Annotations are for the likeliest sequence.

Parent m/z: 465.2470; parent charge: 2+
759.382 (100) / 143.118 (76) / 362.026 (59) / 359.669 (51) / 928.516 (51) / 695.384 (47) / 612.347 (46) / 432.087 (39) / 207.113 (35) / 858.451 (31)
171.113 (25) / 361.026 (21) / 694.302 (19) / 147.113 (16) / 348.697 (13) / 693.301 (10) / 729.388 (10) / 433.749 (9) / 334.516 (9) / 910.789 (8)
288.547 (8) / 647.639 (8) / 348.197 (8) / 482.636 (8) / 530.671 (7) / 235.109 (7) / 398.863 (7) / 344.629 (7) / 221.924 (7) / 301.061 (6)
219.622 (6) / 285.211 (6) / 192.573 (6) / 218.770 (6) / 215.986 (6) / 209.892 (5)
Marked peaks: {"147.113": "y1", "612.347": "y6", "759.382": "y7", "858.451": "y8", "171.113": "b2", "695.384": "y7-CH4SO", "143.118": "a2"}
Best hit: AVM[Oxidation]ATHGVK
ID confidence: fairly high
Monoisotopic mass: 928.4800 Da | Intensity explained: 43% | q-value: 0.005 | Order not shown by the fragments: A4-V8

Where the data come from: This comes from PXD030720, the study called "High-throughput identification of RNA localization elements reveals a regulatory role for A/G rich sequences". The sample analysed here came from Mus musculus. Recorded for this sample: material: RNA pull-down eluate from differentiated neuronal cell lysate; extract: desthiobiotinylated RNA affinity purification. The peptides result from digestion with trypsin. Recorded on Q Exactive HF. The software merged each recognised isotope cluster into one peak at charge 1.